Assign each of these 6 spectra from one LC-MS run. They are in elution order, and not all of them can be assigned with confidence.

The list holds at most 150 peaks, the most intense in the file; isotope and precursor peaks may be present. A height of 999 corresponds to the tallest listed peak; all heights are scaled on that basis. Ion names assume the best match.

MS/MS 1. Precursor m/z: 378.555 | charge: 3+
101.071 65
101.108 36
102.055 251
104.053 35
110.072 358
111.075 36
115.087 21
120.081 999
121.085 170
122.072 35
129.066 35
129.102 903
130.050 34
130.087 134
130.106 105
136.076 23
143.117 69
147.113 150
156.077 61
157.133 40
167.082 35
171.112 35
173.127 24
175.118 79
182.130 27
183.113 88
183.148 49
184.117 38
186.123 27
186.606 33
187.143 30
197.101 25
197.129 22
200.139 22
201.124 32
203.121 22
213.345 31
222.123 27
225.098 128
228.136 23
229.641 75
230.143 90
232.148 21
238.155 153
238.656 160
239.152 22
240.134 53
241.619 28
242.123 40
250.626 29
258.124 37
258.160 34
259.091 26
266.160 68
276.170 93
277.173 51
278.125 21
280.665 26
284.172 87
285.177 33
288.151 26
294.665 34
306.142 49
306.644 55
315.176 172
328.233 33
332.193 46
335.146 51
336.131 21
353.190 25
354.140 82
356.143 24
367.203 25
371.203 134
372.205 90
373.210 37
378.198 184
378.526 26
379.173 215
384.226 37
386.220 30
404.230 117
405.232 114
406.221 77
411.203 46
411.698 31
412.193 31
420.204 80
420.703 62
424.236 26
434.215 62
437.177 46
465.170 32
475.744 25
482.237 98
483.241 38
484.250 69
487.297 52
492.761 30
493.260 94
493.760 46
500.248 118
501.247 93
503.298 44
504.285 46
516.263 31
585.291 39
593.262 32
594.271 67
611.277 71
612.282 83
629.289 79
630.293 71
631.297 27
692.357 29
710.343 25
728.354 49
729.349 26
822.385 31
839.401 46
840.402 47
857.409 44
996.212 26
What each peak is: no assignments
Proposed peptides: no confident match
Several fragments fit a peptide of similar m/z: FKQVEESHK/3 at m/z 377.86, with y1 at 147.113, b2 at 276.170, y2 at 284.172, y3 at 371.203, b3 at 404.230, y4 at 500.248, b4 at 503.298, y5 at 629.289, y6 at 728.354

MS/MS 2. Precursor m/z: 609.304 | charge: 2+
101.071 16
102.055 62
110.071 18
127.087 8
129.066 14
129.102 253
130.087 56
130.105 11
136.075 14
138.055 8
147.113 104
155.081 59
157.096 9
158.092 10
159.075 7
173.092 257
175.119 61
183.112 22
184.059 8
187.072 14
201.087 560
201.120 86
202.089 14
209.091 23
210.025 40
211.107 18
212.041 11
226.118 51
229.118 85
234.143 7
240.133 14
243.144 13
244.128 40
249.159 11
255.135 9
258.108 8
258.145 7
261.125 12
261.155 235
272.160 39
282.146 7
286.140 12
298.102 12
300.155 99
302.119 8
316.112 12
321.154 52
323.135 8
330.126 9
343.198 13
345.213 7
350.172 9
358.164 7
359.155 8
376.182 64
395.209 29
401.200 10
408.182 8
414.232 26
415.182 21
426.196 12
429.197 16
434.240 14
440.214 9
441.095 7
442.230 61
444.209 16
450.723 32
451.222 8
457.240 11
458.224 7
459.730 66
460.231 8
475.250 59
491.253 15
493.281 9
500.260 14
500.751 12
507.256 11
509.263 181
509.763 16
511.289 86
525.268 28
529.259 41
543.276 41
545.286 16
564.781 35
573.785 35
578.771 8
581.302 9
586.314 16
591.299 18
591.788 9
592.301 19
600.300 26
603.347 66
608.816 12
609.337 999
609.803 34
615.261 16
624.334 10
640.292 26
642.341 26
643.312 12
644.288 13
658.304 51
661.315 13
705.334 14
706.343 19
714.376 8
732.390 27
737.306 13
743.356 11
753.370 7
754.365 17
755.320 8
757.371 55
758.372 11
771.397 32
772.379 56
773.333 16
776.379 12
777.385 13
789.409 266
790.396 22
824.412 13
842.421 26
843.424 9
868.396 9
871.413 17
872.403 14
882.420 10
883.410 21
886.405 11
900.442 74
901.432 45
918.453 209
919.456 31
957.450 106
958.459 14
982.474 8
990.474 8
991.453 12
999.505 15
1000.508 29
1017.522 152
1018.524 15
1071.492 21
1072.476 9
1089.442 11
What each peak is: imm(Q) at 101.071, a1 at 102.055, y1-H2O at 129.102, y1-NH3 at 130.087, y1-H2O 13C at 130.105, y1 at 147.113, b2-H2O at 240.133, b2 at 258.145, a4 at 414.232, b4 at 442.230, y4-NH3 at 444.209, b5 at 529.259, y5-NH3 at 543.276, parent-H2O++ at 600.300, b6-H2O at 640.292, b6 at 658.304, b7 at 757.371, b7 13C at 758.372, y7 at 776.379, b8-H2O at 868.396, b8 at 886.405, b10 at 1071.492
Proposed peptides:
#1 EKSPSEVEGQK, tentative, 45%

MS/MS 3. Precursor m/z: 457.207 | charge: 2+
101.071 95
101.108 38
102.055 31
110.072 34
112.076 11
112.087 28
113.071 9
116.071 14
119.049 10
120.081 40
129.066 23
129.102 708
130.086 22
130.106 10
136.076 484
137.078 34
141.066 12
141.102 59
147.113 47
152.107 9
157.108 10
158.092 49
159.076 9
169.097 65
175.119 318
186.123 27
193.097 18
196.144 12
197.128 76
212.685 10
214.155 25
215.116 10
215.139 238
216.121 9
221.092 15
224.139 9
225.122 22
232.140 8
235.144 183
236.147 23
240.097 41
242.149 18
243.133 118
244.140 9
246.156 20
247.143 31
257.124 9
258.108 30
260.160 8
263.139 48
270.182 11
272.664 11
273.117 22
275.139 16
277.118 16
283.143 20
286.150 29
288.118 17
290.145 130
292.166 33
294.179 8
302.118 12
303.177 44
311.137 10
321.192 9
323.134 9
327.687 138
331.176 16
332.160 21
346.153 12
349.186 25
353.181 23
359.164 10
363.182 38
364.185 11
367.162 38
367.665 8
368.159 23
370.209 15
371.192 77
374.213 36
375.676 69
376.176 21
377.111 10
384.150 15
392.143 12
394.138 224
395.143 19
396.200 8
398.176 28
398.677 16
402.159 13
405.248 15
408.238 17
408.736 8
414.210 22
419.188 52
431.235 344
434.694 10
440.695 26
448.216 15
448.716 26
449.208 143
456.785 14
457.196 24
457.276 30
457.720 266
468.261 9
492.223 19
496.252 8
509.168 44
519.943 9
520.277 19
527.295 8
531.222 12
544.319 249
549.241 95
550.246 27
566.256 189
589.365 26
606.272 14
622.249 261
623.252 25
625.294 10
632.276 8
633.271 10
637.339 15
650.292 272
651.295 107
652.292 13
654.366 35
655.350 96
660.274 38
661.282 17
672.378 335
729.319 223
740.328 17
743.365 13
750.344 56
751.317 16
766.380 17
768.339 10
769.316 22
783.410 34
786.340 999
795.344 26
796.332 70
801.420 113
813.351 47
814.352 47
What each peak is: no assignments
Proposed peptides: unassigned
Several fragments fit a peptide of similar m/z: VYTGEMGR/2 at m/z 456.72, with y1 at 175.119, y2 at 232.140, b2 at 263.139, y3 at 363.182, b3 at 364.185, y4 at 492.223, y5 at 549.241, y6 at 650.292, y7 at 813.351

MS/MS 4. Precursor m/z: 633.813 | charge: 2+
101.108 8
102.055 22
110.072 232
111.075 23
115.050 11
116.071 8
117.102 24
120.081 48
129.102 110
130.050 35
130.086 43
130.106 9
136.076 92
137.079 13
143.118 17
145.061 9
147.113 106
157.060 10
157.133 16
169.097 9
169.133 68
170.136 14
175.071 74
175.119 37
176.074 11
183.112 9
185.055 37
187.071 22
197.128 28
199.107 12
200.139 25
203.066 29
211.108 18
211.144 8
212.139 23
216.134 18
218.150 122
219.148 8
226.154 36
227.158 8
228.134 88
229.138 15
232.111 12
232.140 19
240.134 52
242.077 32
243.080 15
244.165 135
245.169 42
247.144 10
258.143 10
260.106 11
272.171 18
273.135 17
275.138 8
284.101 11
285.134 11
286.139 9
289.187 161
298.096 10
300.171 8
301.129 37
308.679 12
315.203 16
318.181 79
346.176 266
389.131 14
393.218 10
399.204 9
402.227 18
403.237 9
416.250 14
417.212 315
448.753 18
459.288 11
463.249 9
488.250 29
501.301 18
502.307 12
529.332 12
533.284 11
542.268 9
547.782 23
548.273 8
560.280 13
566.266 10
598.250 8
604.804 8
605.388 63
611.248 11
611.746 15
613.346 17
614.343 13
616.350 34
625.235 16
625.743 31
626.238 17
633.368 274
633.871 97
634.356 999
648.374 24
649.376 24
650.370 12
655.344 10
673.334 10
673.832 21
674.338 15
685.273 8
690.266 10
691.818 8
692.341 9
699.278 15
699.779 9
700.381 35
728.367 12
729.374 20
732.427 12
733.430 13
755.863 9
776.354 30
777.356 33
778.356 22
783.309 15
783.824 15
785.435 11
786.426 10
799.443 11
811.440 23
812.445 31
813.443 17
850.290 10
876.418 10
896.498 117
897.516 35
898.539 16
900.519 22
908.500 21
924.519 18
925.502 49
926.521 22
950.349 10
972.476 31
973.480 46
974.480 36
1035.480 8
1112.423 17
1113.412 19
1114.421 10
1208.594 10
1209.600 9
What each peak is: no assignments
Proposed peptides: unidentified

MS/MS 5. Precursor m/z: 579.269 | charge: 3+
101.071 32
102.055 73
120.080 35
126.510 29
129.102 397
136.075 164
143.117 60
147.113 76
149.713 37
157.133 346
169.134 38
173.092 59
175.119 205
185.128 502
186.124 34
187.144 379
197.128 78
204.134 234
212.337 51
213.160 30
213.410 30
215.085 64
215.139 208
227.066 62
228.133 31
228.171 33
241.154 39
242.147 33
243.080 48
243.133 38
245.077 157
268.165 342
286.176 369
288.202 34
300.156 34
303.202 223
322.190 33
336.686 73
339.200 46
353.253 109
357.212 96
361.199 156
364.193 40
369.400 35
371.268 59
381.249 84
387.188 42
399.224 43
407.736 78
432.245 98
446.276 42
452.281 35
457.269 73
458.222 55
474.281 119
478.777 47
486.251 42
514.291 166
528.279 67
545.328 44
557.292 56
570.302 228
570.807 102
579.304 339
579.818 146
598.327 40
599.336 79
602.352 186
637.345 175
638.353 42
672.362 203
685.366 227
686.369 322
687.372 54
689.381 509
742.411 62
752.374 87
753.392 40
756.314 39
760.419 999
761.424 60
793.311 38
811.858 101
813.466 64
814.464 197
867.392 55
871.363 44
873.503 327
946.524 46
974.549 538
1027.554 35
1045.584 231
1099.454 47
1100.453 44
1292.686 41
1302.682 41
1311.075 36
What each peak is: no assignments
Proposed peptides: unidentified
Several fragments fit a peptide of similar m/z: IATLASGLEVGK/2 at m/z 579.84, with y1 at 147.113, b2 at 185.128, y2 at 204.134, b3 at 286.176, y3 at 303.202, y4 at 432.245, y5 at 545.328, y6 at 602.352, y7 at 689.381, y8 at 760.419, y9 at 873.503, y10 at 974.549, y11 at 1045.584

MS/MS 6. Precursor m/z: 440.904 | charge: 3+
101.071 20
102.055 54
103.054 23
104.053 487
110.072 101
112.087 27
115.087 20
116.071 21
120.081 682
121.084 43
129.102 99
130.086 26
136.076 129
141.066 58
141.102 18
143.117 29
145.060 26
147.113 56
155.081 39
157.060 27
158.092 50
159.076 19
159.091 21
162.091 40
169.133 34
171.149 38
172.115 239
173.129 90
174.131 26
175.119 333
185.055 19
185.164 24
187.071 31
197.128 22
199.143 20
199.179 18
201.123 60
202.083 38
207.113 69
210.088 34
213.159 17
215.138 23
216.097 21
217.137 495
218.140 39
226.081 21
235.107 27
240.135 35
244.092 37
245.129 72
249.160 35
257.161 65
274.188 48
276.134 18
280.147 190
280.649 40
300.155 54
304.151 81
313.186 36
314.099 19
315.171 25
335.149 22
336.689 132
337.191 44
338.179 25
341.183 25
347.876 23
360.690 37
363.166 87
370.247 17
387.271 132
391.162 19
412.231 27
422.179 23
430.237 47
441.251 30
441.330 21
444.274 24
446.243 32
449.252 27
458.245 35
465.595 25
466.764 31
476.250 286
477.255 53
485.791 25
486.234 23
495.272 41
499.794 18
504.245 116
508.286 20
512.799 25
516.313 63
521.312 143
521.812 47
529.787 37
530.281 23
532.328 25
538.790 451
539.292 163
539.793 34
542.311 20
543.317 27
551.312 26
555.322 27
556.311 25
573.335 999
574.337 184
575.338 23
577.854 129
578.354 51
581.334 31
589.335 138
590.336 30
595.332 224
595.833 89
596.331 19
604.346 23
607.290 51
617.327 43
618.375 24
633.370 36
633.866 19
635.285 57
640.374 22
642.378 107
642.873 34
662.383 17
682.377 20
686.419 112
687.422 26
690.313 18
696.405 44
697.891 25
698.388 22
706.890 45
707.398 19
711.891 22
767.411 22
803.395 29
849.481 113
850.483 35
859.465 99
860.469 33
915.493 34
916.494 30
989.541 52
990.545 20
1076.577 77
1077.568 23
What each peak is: no assignments
Proposed peptides: no peptide assigned

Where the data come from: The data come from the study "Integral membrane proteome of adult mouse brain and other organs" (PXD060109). Material from Mus musculus was analysed. Proteolysis: trypsin.